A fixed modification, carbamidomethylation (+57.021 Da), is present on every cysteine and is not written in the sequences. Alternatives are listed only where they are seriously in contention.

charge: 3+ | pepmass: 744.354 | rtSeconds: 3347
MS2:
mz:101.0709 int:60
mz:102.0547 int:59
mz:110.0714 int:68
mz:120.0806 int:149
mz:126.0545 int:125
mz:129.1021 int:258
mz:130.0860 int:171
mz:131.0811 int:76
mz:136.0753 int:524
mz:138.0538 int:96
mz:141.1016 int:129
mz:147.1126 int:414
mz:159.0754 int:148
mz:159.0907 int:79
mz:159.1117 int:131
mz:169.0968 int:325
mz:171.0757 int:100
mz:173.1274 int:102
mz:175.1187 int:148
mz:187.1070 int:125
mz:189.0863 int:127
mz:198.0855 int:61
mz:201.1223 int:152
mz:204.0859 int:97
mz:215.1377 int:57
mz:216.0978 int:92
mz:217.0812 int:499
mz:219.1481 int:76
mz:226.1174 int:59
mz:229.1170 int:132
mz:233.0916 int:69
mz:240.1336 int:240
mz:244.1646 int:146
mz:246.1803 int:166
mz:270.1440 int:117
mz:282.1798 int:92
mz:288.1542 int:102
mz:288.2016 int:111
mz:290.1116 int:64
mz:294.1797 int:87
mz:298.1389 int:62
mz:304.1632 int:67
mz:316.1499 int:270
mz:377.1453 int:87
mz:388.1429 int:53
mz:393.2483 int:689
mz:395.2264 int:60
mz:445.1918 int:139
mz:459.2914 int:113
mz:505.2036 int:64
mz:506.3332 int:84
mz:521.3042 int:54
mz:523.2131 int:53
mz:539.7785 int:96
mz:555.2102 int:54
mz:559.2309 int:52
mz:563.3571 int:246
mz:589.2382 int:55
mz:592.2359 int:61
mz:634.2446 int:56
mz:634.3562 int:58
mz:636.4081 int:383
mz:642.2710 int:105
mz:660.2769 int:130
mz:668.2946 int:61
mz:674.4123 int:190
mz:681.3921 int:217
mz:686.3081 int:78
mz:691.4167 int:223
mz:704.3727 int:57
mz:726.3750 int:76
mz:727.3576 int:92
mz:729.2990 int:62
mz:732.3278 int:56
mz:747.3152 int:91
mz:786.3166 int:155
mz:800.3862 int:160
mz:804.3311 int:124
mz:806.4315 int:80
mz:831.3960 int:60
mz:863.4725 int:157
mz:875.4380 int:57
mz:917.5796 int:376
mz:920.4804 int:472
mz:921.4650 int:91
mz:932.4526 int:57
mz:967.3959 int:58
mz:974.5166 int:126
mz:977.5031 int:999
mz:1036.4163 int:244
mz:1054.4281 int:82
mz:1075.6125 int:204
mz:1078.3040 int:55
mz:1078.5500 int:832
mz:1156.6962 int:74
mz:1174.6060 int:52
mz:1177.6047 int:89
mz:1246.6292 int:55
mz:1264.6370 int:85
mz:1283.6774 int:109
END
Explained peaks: 101.0709 is immonium Q | 102.0547 is immonium E | 120.0806 is immonium F | 129.1021 is y1-H2O+ | 130.0860 is y1-NH3+ | 131.0811 is internal-AS-CO | 136.0753 is immonium Y | 147.1126 is y1+ | 159.0754 is internal-AS | 159.1117 is internal-SV-CO | 169.0968 is internal-SV-H2O | 173.1274 is internal-VT-CO | 187.1070 is internal-SV | 189.0863 is a2+ | 198.0855 is internal-SGA-H2O | 201.1223 is internal-VT | 216.0978 is internal-SGA | 217.0812 is b2+ | 229.1170 is internal-VE | 246.1803 is y2+ | 282.1798 is y5++ | 288.1542 is a3+ | 298.1389 is b3-H2O+ | 316.1499 is b3+ | 393.2483 is y3+ | 445.1918 is b4+ | 506.3332 is y4+ | 539.7785 is y11++ | 563.3571 is y5+ | 589.2382 is b6+ | 642.2710 is b7-H2O+ | 660.2769 is b7+ | 691.4167 is y6+ | 729.2990 is b8-H2O+ | 747.3152 is b8+ | 786.3166 is b9-H2O+ | 804.3311 is b9+ | 806.4315 is y7+ | 920.4804 is y9+ | 967.3959 is b10+ | 977.5031 is y10+ | 1036.4163 is b11-H2O+ | 1054.4281 is b11+ | 1078.5500 is y11+ | 1177.6047 is y12+ | 1246.6292 is y13-H2O+ | 1264.6370 is y13+
Candidate: TDVESGASGYSVTGGGDQGIFVK
Confidence: 99%
Theoretical neutral mass: 2230.0390 Da
Share of listed intensity explained: 63%
Bond coverage: 19 of 22
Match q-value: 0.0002
Residues whose order the peaks leave open: T1-D2, S5-G6
Probably co-isolated: LKAEPAAPPVTPAAPALPPVVPK, charge 3, m/z 744.44; its peaks: 244.1646 is y2+ | 636.4081 is y6+ | 681.3921 is b7+ | 917.5796 is y9+ | 1075.6125 is b11+ | 1156.6962 is y12+

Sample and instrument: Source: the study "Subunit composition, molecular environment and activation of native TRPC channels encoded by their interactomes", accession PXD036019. Species listed for the study: Mus musculus and Rattus norvegicus. Recorded for this sample: material: brain plasma membrane-enriched fraction; genotype: TRPC1 knockout; treatment: affinity purification with anti-TRPC1 antibodies (1A+1B); extract: solubilised in ComplexioLyte CL-91. Proteins were digested with trypsin.